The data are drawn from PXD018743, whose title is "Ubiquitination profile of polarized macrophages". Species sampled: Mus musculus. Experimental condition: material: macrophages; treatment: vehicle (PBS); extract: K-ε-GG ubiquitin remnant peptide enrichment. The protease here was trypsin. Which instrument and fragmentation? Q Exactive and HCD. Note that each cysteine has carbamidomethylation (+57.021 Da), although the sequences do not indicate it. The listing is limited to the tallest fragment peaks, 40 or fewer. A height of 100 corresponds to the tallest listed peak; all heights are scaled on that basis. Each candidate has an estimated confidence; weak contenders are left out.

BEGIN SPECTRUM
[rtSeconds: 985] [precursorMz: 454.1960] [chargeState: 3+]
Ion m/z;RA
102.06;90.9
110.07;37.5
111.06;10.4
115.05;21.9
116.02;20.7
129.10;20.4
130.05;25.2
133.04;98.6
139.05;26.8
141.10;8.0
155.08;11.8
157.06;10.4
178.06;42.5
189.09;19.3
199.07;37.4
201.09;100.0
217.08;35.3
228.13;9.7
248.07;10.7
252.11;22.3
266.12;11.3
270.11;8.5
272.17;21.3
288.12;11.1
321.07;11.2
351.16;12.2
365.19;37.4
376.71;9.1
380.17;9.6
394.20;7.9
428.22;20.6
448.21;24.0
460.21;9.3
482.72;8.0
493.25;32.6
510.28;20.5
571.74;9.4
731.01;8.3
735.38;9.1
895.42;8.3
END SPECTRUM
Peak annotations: 102.06 imm(E), 110.07 imm(H), 133.04 imm(C(cam)), 201.09 y2-18, 228.13 b2, 288.12 y3-18, 365.19 b3, 380.17 int NHQ, 448.21 b6^2, 493.25 b4, 571.74 b8^2, 735.38 b5, 895.42 b6
First choice: INHQK(+114.04)CCSEA
ID confidence: 0.99
Could also be: none
Modified residues: a diglycine remnant of ubiquitin on K5
Molecular formula: C52H85N19O20S2
Monoisotopic mass: 1359.5660 Da
Mass error: +0.1 ppm
Share of listed intensity explained: 50%
Bonds covered: 6 of 9
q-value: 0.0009
Order taken from the database: I1-N2, C7-S8, E9-A10